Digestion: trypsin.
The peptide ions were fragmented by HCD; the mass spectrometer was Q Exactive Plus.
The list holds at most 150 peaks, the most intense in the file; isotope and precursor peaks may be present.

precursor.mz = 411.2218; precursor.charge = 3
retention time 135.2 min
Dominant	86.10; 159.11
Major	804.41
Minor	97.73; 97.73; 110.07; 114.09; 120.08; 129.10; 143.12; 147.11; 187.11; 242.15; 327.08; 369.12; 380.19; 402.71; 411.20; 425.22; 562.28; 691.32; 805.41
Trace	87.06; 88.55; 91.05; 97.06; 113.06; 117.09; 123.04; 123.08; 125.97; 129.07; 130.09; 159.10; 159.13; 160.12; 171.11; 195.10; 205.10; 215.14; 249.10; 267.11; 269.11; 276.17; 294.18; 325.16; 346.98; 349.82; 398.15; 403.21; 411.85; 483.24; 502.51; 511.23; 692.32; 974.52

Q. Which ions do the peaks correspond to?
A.
m/z 147.11: y1 +K
m/z 294.18: y2 +F
m/z 425.22: y3 +M
m/z 562.28: y4 +H
m/z 691.32: y5 +E
m/z 804.41: y6 +L
m/z 402.71: y6++
m/z 974.52: y8 +GI
m/z 187.11: b2 +SV
m/z 129.10: y1-H2O
m/z 130.09: y1-NH3
m/z 276.17: y2-H2O
m/z 159.11: a2
m/z 129.07: internal AG
m/z 143.12: internal VA-CO
m/z 171.11: internal VA
m/z 242.15: internal AGI
m/z 249.10: internal EH-H2O
m/z 267.11: internal EH
m/z 269.11: internal HM
m/z 380.19: internal LEH
m/z 398.15: internal EHM
m/z 511.23: internal LEHM
m/z 86.10: imm L/I
m/z 110.07: imm H
m/z 120.08: imm F
m/z 160.12: a2 isotope
m/z 403.21: y6++ isotope
m/z 692.32: y5 isotope
m/z 805.41: y6 isotope

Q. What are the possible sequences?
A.
- SVAGILEHMFK (0.99)

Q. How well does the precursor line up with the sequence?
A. The calculated m/z equals 411.2216; accordingly, the error equals +0.4 ppm.

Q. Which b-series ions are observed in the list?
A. b2.